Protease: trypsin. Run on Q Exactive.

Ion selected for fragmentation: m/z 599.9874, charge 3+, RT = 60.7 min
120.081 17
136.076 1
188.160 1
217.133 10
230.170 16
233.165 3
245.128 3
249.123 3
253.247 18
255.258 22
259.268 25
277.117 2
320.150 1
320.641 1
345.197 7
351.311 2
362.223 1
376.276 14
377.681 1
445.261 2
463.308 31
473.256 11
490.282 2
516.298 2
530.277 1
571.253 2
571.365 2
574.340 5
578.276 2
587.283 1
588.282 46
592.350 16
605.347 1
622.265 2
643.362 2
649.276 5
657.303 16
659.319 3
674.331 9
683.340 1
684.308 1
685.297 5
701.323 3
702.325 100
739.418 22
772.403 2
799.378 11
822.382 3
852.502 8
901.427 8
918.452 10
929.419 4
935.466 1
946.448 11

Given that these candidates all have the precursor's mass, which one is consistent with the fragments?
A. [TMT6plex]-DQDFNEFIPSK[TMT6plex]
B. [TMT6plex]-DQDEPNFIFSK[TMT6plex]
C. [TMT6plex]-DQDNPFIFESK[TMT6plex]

Select C ([TMT6plex]-DQDNPFIFESK[TMT6plex]). Matched b and y ions: 5 for A, 5 for B and 11 for C.

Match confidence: 0.99
Annotation:
120.081: immonium F
217.133: int. PF-CO
230.170: intact tag
245.128: int. PF
249.123: int. FE-CO
277.117: int. FE
345.197: b1
376.276: y1
445.261: a2
463.308: y2
473.256: b2
571.253: b3-NH3
574.340: y3-H2O
588.282: b3
592.350: y3
674.331: a4
684.308: b4-H2O
685.297: b4-NH3
702.325: b4
739.418: y4
799.378: b5
852.502: y5
918.452: a6
929.419: b6-NH3
946.448: b6